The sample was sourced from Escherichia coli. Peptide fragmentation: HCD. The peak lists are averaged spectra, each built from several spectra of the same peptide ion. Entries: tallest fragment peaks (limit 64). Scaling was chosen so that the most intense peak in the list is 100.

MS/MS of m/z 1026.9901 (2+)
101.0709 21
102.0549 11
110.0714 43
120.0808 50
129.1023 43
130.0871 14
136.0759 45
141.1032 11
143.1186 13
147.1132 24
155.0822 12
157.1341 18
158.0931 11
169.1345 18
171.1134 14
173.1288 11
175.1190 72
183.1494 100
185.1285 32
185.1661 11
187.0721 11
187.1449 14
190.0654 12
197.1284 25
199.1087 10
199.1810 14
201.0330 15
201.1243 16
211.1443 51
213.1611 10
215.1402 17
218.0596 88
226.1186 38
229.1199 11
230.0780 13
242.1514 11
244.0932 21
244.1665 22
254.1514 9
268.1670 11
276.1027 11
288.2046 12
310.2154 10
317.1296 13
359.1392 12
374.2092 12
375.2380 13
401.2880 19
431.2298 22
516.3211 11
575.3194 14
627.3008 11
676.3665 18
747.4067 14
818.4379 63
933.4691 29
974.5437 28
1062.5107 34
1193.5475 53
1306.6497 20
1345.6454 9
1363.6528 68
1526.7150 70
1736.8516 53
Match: GC[+57.0215]VPIYGLMEDAATAEISR (prob. 99%)
Mods: carbamidomethylation on C2
Intensity explained: 63%
Cleavages seen: 14 of 18
Protein: Malate synthase A (aceB, P08997)
Protein positions: 437-455
Order not shown by the fragments: G1-C2, P4-I5, A15-E16, I17-S18
Peak annotations: imm E = 102.05, imm Y = 136.08, int. GL-CO = 143.12, y1-NH3 = 158.09, int. VP-CO = 169.13, int. GL = 171.11, int. IS-CO = 173.13, y1 = 175.12, int. PI-CO = 183.15, int. DA = 187.07, a2 = 190.07, int. VP = 197.13, int. IS = 201.12, int. PI = 211.14, b2 = 218.06, int. VPI = 310.22, b3 = 317.13, int. PIY = 374.21, y3 = 375.24, int. PIYG = 431.23, y5 = 575.32, y6 = 676.37, y7 = 747.41, y8 = 818.44, y9 = 933.47, y10 = 1062.51, y11 = 1193.55, y12 = 1306.65, y13-H2O = 1345.65, y13 = 1363.65, y14 = 1526.72, y16 = 1736.85